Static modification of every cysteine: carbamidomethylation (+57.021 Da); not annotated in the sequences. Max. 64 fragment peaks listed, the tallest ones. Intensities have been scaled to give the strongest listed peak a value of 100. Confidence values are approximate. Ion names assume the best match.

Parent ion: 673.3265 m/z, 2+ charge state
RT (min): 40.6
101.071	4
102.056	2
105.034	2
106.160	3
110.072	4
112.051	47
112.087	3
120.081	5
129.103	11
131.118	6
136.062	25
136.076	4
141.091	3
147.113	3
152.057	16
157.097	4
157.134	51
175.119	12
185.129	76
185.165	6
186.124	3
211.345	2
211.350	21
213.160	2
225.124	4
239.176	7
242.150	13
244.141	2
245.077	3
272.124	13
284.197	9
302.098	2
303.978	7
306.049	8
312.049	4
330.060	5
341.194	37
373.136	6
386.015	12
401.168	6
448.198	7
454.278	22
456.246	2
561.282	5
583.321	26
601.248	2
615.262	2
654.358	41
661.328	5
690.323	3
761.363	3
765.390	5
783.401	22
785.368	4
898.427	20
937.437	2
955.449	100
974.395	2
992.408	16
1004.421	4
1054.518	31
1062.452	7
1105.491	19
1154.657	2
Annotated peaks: 102.06 is imm. E, 112.09 is imm. R-17, 157.13 is a2, 175.12 is y1, 185.13 is b2, 272.12 is internal VGD, 284.20 is b3, 302.10 is internal GDE, 373.14 is internal GDEA, 401.17 is internal VGDE, 448.20 is y3, 456.25 is b5, 561.28 is y4, 690.32 is y5, 761.36 is y6, 785.37 is b8, 1062.45 is y9
Likeliest peptide: ALVGDEAELP(ox)CR, 0.90
PTMs: oxidation on P10
Precursor error: +3.0 ppm
Intensity explained: 26%
Bond coverage: 8 of 11
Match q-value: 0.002
Organism: Mus musculus
Observed mass: 1344.638 Da

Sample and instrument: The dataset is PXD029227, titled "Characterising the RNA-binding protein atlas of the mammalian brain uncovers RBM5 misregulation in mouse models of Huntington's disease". The sample was obtained from Mus musculus. Recorded for this sample: material: brain hemisphere dissociated cells; genotype: wild type (R6/2 littermate); treatment: UV cross-linked (254 nm); extract: oligo(dT) pull-down of RNA-bound peptides; method: Q Exactive HF, C18 nanoLC, DDA. Digestion: trypsin. Fragmentation technique: HCD.